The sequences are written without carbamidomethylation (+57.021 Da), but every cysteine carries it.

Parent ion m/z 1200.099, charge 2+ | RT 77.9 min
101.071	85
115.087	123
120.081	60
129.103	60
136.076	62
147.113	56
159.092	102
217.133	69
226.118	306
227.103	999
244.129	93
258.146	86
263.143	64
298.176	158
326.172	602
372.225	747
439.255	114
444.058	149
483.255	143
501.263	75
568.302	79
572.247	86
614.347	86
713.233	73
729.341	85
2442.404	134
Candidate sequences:
1. DMPEVLESGPFEQLNVLEPQK: 0.90
Calculated monoisotopic mass: 2398.1726 Da
Cleavages seen: 5 of 20
Protein match: NAD-dependent epimerase/dehydratase domain-containing protein (HMPREF9195_00877, A0AA87NRU9)
Assignments: 372.23 is y3, 326.17 is int PEV, 483.26 is y4-H2O, 439.26 is int PEVL, 572.25 is b5, 258.15 is y2-NH3, 614.35 is y5, 101.07 is immonium Q, 568.30 is int PEVLE, 501.26 is y4, 129.10 is y1-H2O, 120.08 is immonium F, 147.11 is y1

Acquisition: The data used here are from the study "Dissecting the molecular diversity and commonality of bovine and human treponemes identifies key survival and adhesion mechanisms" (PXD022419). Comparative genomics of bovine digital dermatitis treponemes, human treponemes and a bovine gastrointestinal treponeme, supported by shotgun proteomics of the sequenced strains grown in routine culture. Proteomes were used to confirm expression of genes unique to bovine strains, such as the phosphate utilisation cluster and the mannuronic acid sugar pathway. enzyme=trypsin. Data were collected on Q Exactive.